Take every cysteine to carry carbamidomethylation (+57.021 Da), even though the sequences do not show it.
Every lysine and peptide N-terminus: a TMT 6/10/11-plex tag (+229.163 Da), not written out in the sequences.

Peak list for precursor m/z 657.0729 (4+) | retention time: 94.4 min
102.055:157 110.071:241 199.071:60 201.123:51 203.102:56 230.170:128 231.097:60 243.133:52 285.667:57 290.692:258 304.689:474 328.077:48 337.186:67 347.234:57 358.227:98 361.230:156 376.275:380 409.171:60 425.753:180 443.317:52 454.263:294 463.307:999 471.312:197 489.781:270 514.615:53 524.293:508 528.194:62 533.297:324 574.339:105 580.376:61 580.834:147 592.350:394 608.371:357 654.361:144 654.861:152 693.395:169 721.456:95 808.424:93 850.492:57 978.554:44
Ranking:
- QLHIEGASLELS(ph)DDDTESK [0.70]
- QLHIEGAS(ph)LELSDDDTESK [0.25]
Same sequence; the site is what is uncertain.
Protein: Myosin-10 (Myh10, Q61879)
Taxon: Mus musculus
Observed mass: 2624.262 Da
Ion assignments for the leading candidate: 463.307 [y2], 524.293 [b8-H2O^2], 304.689 [b3^2], 592.350 [y3], 376.275 [y1], 608.371 [b3], 533.297 [b8^2], 454.263 [b6^2], 489.781 [b7^2], 110.071 [immonium H], 471.312 [b2], 425.753 [b5^2], 693.395 [y4], 102.055 [immonium E], 361.230 [b4^2], 654.861 [b10^2 iso1], 580.834 [b9-H2O^2], 654.361 [b10^2], 230.170 [intact tag], 574.339 [y3-H2O], 358.227 [b1], 721.456 [b4], 808.424 [y5], 580.376 [a3], 231.097 [TE internal], 850.492 [b5], 203.102 [TE-CO internal], 443.317 [a2], 243.133 [IE internal], 201.123 [SL internal], 978.554 [b7]

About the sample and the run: This sample is of Mus musculus origin. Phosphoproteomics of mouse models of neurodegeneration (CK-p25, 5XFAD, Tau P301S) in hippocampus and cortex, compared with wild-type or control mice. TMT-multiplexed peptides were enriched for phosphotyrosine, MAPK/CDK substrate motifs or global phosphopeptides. Conditions of this sample: method: TMT labelled, phosphopeptide enrichment, LC-MS/MS. Digestion: trypsin. The technique used to fragment the peptides was HCD.